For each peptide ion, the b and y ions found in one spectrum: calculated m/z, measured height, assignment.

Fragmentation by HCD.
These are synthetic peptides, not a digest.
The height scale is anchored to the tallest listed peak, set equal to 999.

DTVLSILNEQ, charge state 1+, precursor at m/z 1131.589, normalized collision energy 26
147.08/38 <y1>
276.12/132 <y2>
316.15/302 <b3>
390.16/264 <y3>
429.23/471 <b4>
503.25/509 <y4>
516.27/509 <b5>
616.33/189 <y5>
629.35/509 <b6>
703.36/283 <y6>
742.43/565 <b7>
816.45/207 <y7>
856.48/75 <b8>
985.52/999 <b9>

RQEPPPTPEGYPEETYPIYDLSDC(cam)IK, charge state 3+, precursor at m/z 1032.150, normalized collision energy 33
147.11/90 <y1>
260.20/50 <y2>
285.17/100 <b2>
414.21/629 <b3>
420.23/210 <y3>
511.26/160 <b4>
535.25/130 <y4>
545.27/90 <b10++>
608.32/40 <b5>
612.30/90 <y10++>
622.29/350 <y5>
626.80/150 <b11++>
675.33/40 <b12++>
735.37/310 <y6>
804.37/130 <b14++>
806.42/609 <b7>
850.40/210 <y7>
854.89/30 <b15++>
873.40/40 <y14++>
936.43/70 <b16++>
1013.46/430 <y8>
1089.53/280 <b10>
1126.54/120 <y9>
1195.54/30 <y20++>
1223.60/999 <y10>
1252.60/689 <b11>
1386.66/110 <y11>
1487.71/80 <y12>
1616.75/30 <y13>

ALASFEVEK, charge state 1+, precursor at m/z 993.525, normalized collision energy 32
147.11/360 <y1>
185.13/629 <b2>
256.17/579 <b3>
276.16/589 <y2>
343.20/649 <b4>
375.22/999 <y3>
490.27/300 <b5>
504.27/949 <y4>
619.31/959 <b6>
651.33/609 <y5>
718.38/340 <b7>
738.37/689 <y6>
809.40/589 <y7>
847.42/120 <b8>
922.49/80 <y8>

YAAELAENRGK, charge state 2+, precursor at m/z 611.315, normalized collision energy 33
147.11/20 <y1>
204.13/30 <y2>
235.11/809 <b2>
306.14/340 <b3>
337.68/30 <y6++>
360.24/30 <y3>
394.22/150 <y7++>
435.19/220 <b4>
458.75/100 <y8++>
474.28/240 <y4>
494.26/450 <y9++>
529.78/240 <y10++>
548.27/40 <b5>
603.32/380 <y5>
619.31/10 <b6>
674.36/999 <y6>
787.44/749 <y7>
916.48/400 <y8>
987.52/629 <y9>
1018.50/20 <b9>
1058.56/140 <y10>

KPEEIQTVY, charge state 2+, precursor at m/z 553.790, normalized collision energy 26
182.08/739 <y1>
281.15/150 <y2>
363.20/120 <b6++>
382.20/40 <y3>
413.72/260 <b7++>
484.24/30 <b4>
597.32/140 <b5>
725.38/310 <b6>
826.43/999 <b7>
925.50/759 <b8>

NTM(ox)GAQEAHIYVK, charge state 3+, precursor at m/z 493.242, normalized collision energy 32
147.11/639 <y1>
216.10/250 <b2>
246.18/280 <y2>
330.20/170 <y5++>
363.13/50 <b3>
365.72/230 <y6++>
409.24/420 <y3>
430.24/50 <y7++>
478.70/30 <b9++>
491.19/40 <b5>
494.27/150 <y8++>
522.33/320 <y4>
529.79/210 <y9++>
558.30/999 <y10++>
631.81/360 <y11++>
659.39/380 <y5>
666.31/40 <b12++>
682.34/40 <y12++>
730.42/310 <y6>
859.47/340 <y7>
987.53/190 <y8>
1058.56/60 <y9>
1115.58/100 <y10>

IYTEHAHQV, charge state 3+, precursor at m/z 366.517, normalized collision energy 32
118.09/220 <y1>
192.11/999 <y3++>
246.14/310 <y2>
296.15/280 <y5++>
360.67/70 <y6++>
383.20/779 <y3>
411.20/270 <y7++>
454.24/350 <y4>
492.73/200 <y8++>
591.30/450 <y5>
720.34/260 <y6>
821.39/290 <y7>

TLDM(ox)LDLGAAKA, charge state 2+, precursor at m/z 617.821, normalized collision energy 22
215.14/460 <b2>
218.15/120 <y2>
289.19/120 <y3>
330.17/110 <b3>
360.22/40 <y4>
417.25/160 <y5>
453.24/10 <y9++>
477.20/70 <b4>
510.76/350 <y10++>
530.33/100 <y6>
567.30/120 <y11++>
573.30/100 <b11++>
590.29/70 <b5>
645.36/190 <y7>
705.31/90 <b6>
758.44/140 <y8>
818.40/60 <b7>
875.42/30 <b8>
905.48/110 <y9>
946.46/80 <b9>
1017.49/170 <b10>
1020.50/999 <y10>
1133.59/20 <y11>